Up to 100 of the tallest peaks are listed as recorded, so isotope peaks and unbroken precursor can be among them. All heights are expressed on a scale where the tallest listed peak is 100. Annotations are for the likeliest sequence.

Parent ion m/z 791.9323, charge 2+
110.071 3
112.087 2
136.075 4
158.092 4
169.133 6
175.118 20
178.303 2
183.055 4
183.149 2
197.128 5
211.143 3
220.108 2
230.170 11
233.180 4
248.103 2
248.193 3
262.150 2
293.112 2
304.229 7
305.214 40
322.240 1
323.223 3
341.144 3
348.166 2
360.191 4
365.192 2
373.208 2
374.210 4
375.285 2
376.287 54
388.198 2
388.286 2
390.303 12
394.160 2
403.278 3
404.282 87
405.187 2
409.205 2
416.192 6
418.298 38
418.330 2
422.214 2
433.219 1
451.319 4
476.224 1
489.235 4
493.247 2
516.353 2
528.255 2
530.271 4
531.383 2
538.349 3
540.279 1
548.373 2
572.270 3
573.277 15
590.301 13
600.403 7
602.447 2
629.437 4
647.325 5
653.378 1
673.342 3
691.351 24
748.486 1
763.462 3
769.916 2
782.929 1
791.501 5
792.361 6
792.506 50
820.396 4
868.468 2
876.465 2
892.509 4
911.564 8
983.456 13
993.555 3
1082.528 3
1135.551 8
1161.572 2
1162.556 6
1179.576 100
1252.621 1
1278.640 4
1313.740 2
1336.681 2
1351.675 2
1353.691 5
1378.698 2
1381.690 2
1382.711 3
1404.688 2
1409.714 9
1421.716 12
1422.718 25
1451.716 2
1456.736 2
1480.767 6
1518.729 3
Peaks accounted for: [(175.118, "y1"), (365.192, "y2"), (422.214, "y3"), (493.247, "y4"), (590.301, "y5"), (691.351, "y6"), (820.396, "y7"), (983.456, "y8"), (1082.528, "y9"), (1179.576, "y10"), (404.282, "b1"), (600.403, "b3"), (763.462, "b4"), (892.509, "b5"), (993.555, "b6"), (158.092, "y1-NH3"), (348.166, "y2-NH3"), (405.187, "y3-NH3"), (476.224, "y4-NH3"), (573.277, "y5-NH3"), (673.342, "y6-H2O"), (1161.572, "y10-H2O"), (1162.556, "y10-NH3"), (376.287, "a1"), (782.929, "precursor-H2O++"), (169.133, "int PV-CO"), (197.128, "int PV"), (220.108, "int GW(+3.99)-CO"), (248.103, "int GW(+3.99)"), (293.112, "int YE"), (360.191, "int PVY"), (394.160, "int YET"), (416.192, "int PAGW(+3.99)"), (489.235, "int PVYE"), (112.087, "imm. R-NH3"), (136.075, "imm. Y"), (305.214, "cleaved tag")]
Candidate sequences:
  (+304.21)-VPVYETPAGW(+3.99)R | 90%
PTMs: a TMTpro tag on the N-terminus and oxidation to kynurenine on W10
Elemental formula: C67[13C]7H112N16[15N]2O20
Error: +1.6 ppm
Share of listed intensity explained: 59%
Cleavages seen: 10 of 10
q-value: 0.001
From protein: Phosphoglucomutase-like protein 5 (Pgm5, Q8BZF8)
Residues: 355-365
Organism: Mus musculus

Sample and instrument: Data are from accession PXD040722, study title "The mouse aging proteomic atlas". Sample species: Mus musculus. Experimental condition: strain: C57BL/6J; genotype: wild type; mixed in run: ages 6, 15, 24 and 30 months. Proteolysis was carried out with trypsin. The instrument was Orbitrap Fusion Lumos.